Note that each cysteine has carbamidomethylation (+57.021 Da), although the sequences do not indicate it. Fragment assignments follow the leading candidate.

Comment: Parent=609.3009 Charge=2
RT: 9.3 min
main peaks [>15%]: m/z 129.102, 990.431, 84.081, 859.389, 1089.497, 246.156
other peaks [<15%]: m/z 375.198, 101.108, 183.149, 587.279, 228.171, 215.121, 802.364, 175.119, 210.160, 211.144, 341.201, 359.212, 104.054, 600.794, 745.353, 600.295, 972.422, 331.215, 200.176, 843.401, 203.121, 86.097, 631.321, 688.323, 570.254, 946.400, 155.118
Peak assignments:
175.119  y1 +R
246.156  y2 +A
375.198  y3 +E
587.279  y5 +PD
688.323  y6 +T
745.353  y7 +G
802.364  y8 +G
859.389  y9 +G
990.431  y10 +M
1089.497  y11 +V
228.171  b2 +KV
359.212  b3 +M
631.321  b7
843.401  b9 +PD
570.254  y5-NH3
972.422  y10-H2O
210.160  b2-H2O
211.144  b2-NH3
341.201  b3-H2O
101.108  a1
200.176  a2
331.215  a3
600.295  prec-H2O++
84.081  immonium K-NH3
104.054  immonium M
600.794  prec-H2O++ isotope
Leading candidate: KVMGGGTPDEAR - 0.99
Molecular formula: C49H84N16O18S | Explained intensity: 69% | Backbone bonds with an ion: 10 of 11 | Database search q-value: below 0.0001 | Source protein: glutathione transferase (MXAN_1427, Q1DCD9) | Location: 119-130 | Order not fixed by the main ion series: P8-D9

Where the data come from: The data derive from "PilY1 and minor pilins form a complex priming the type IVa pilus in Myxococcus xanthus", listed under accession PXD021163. organism=Myxococcus xanthus DK 1622. Sample details: strain: DK1622 derivative. The digestion used trypsin. The instrument was Q Exactive.